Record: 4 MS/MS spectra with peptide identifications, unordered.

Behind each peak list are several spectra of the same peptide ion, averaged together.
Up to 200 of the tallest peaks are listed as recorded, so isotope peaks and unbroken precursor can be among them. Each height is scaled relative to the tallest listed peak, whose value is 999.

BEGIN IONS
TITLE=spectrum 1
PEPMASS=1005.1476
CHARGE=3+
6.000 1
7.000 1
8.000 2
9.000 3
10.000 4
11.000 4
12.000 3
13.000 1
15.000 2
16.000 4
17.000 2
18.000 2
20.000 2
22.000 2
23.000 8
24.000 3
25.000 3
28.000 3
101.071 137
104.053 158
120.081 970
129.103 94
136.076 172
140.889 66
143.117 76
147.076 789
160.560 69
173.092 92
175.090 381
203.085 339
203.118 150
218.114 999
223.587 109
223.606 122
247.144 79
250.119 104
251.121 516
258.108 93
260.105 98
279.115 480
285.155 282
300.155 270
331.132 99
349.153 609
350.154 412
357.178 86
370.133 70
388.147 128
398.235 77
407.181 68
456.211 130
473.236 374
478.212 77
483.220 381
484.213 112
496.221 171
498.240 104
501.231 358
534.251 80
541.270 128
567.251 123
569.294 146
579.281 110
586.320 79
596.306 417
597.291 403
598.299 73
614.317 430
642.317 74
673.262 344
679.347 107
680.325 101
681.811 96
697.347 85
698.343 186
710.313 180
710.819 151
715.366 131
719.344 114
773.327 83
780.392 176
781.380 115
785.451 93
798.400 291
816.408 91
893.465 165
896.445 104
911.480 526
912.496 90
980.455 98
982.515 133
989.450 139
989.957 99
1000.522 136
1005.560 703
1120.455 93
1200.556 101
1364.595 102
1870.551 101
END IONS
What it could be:
  SENGLLTTIAC[Carbamidomethyl]GPTGEVNYALEGAVFMAGA (prob. 90%)
Mods: carbamidomethylation on C11 | Formula: C130H205N33O45S2 | Protein: Glycerol kinase (glpK, P0A6F3) | Taxon: Escherichia coli
Assignments: y3 (218.11) | imm. F (120.08) | y2 (147.08) | y4 (349.15) | b9-H2O (911.48) | int FM-CO (251.12) | int FM (279.12) | b6 (614.32) | b6-H2O (596.31) | int FMA (350.15) | b6-NH3 (597.29) | int MA-CO (175.09) | b5-H2O (483.22) | a5 (473.24) | b5 (501.23) | int MA (203.09) | b8-H2O (798.40) | int NGL (285.16) | int LEG (300.16) | b7-NH3 (698.34) | imm. Y (136.08) | y5 (496.22) | imm. M (104.05) | b10 (1000.52) | b10-H2O (982.52) | b7 (715.37) | b4 (388.15) | b12-NH3 (1200.56) | b3 (331.13) | int MAG (260.11) | int EGA (258.11) | b8 (816.41) | b9-H2O isotope (912.50) | int EGAV (357.18) | b7-H2O (697.35) | int VF (247.14) | a6 (586.32) | int NGLL (398.24) | b6-NH3 isotope (598.30) | b4-H2O (370.13) | int FMAG (407.18)

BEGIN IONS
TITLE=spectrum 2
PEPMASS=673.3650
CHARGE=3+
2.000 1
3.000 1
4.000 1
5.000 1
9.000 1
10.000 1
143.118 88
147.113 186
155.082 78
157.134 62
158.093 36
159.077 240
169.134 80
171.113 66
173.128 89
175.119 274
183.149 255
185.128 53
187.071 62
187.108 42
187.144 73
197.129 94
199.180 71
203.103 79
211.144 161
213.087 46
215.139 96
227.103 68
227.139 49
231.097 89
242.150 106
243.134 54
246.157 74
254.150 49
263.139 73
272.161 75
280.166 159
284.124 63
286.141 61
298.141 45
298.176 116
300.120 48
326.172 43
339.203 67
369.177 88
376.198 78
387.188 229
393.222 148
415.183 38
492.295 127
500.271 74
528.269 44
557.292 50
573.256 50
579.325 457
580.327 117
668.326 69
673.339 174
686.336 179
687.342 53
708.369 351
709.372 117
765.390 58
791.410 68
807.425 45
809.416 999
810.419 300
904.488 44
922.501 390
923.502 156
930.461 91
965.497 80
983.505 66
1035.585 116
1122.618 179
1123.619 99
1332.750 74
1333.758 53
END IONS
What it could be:
  SALDLGEPLSLITESVFAR (prob. 99%)
Mods: none | Formula: C90H148N22O30 | Protein: 6-phosphogluconate dehydrogenase, decarboxylating (gnd, P00350) | Taxon: Escherichia coli
Assignments: y7 (809.42) | y5 (579.33) | y8 (922.50) | y6 (708.37) | y7 isotope (810.42) | y1 (175.12) | int PL-CO (183.15) | b2 (159.08) | b4 (387.19) | b7 (686.34) | y10 (1122.62) | int PL (211.14) | int PLS-H2O (280.17) | y8 isotope (923.50) | y3 (393.22) | y4 (492.30) | y6 isotope (709.37) | y5 isotope (580.33) | y9 (1035.59) | int PLS (298.18) | y10 isotope (1123.62) | int IT (215.14) | int IT-H2O (197.13) | int TE (231.10) | int LG-CO (143.12) | b4-H2O (369.18) | b10-H2O (965.50) | int TE-CO (203.10) | y3-NH3 (376.20) | b3 (272.16) | y2 (246.16) | b5 (500.27) | y12 (1332.75) | int IT-CO (187.14) | b7-H2O (668.33) | int EP (227.10) | y7-H2O (791.41) | int LG (171.11) | b10 (983.51) | int GEP (284.12) | int GE (187.07) | int AL-CO (157.13) | int DLG (286.14) | int AL (185.13) | b7 isotope (687.34) | y12 isotope (1333.76) | b6 (557.29) | b3-H2O (254.15) | int TE-H2O (213.09) | y8-H2O (904.49) | int SV (187.11) | int DLGE (415.18) | y1-NH3 (158.09)

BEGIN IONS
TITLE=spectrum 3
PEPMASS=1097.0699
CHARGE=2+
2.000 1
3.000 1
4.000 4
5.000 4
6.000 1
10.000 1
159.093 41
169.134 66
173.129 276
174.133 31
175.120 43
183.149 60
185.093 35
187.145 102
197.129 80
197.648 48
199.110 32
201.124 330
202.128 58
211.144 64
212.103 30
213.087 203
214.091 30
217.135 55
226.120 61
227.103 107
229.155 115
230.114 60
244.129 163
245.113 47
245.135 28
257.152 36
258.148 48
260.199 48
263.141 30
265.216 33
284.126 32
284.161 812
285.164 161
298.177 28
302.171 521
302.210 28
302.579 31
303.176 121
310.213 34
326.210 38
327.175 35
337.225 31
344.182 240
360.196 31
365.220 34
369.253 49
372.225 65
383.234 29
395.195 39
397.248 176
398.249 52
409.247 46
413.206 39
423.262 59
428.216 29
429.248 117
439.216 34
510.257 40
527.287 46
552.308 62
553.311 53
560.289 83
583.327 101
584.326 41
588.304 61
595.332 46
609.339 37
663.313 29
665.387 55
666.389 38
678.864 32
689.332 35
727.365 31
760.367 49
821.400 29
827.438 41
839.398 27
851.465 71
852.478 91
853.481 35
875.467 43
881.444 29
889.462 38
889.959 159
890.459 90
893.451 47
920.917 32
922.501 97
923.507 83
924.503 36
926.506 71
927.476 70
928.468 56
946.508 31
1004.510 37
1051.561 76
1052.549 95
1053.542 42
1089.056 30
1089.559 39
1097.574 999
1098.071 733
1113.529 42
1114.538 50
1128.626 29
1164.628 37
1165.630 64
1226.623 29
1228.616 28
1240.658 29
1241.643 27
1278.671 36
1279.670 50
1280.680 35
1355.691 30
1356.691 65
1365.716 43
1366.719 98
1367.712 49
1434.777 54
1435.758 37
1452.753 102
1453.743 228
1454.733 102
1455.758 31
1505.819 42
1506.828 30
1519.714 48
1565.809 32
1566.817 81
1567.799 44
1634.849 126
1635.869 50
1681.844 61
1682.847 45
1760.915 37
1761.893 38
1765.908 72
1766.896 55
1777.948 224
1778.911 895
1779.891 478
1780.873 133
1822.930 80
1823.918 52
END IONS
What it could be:
  SITIPDISSN[Deamidated]LEAWIEYLK (prob. 99%)
Mods: deamidation on N10 | Formula: C101H157N21O33
Assignments: y15 (1778.91) | b3-H2O (284.16) | b3 (302.17) | y15 isotope (1779.89) | b2 (201.12) | a2 (173.13) | y12 (1453.74) | int PD (213.09) | b4-H2O (397.25) | b3-H2O isotope (285.16) | y15²⁺ (889.96) | y15 2nd isotope (1780.87) | b3 isotope (303.18) | y12 isotope (1454.73) | y11 (1366.72) | y7 (922.50) | y8 isotope (1052.55) | y15²⁺ isotope (890.46) | y7 isotope (923.51) | y13 (1566.82) | y8 (1051.56) | y6 (851.47) | int IP (211.14) | y4 (552.31) | y14 (1681.84) | int IP-CO (183.15) | y3 (423.26) | b2 isotope (202.13) | y5 (665.39) | b4-H2O isotope (398.25) | y10 (1279.67) | y11 isotope (1367.71) | y2 (260.20) | y14 isotope (1682.85) | y13 isotope (1567.80) | y8 2nd isotope (1053.54) | b8 (827.44) | imm. W (159.09) | int PDIS (413.21) | y5 isotope (666.39) | y15-NH3 (1761.89) | y15-H2O (1760.92) | b6-H2O (609.34) | y9 (1164.63) | y12-H2O (1435.76) | y7 2nd isotope (924.50) | y10 isotope (1280.68) | int PD-CO (185.09) | y16²⁺ (946.51) | y12 2nd isotope (1455.76) | y12²⁺ (727.37) | a2 isotope (174.13) | int PD isotope (214.09) | y15-NH3²⁺ (881.44)

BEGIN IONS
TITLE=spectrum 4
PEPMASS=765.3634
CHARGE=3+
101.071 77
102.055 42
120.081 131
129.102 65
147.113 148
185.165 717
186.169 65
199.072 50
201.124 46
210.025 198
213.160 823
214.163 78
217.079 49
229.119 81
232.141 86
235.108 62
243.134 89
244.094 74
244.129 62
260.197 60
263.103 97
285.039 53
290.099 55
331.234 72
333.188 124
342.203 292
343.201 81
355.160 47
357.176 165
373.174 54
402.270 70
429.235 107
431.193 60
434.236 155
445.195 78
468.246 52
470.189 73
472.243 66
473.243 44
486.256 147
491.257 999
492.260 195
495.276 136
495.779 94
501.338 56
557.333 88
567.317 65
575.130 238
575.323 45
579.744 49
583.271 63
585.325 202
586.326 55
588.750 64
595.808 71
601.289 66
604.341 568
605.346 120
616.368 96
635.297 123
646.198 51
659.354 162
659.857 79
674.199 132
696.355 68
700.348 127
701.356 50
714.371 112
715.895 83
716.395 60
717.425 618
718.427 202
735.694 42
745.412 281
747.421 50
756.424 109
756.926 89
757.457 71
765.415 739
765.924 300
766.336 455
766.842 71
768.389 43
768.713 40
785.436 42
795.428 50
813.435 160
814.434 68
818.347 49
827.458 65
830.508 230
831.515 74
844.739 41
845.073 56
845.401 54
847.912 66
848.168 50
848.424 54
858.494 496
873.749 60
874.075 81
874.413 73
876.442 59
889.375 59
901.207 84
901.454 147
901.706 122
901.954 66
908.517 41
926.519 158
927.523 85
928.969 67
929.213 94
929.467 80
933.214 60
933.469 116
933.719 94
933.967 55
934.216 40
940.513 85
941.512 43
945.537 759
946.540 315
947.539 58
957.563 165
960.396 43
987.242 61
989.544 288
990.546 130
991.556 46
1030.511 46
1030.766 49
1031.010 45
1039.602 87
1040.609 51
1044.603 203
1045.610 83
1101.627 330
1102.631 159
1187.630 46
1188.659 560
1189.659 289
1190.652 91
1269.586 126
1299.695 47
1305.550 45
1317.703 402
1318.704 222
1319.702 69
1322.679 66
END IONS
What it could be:
  RQQEM[Oxidation]EAADTEPFAVWLEK (prob. 90%)
Mods: oxidation on M5 | Formula: C100H152N26O34S | Protein: Glutamate--cysteine ligase (gshA, P0A6W9) | Taxon: Escherichia coli
Assignments: y8 (989.54) | y1 (147.11) | y8²⁺ (495.28) | imm. F (120.08) | y8 isotope (990.55) | y8²⁺ isotope (495.78) | b7²⁺ (445.20) | imm. Q (101.07) | y1-H2O (129.10) | b10²⁺ (588.75) | b7 (889.38) | b6 (818.35) | b10-H2O²⁺ (579.74) | y8 2nd isotope (991.56) | y4 (575.32) | b11 (1305.55) | imm. E (102.06)

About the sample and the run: The sample comes from Escherichia coli. The experiment used HCD for fragmentation.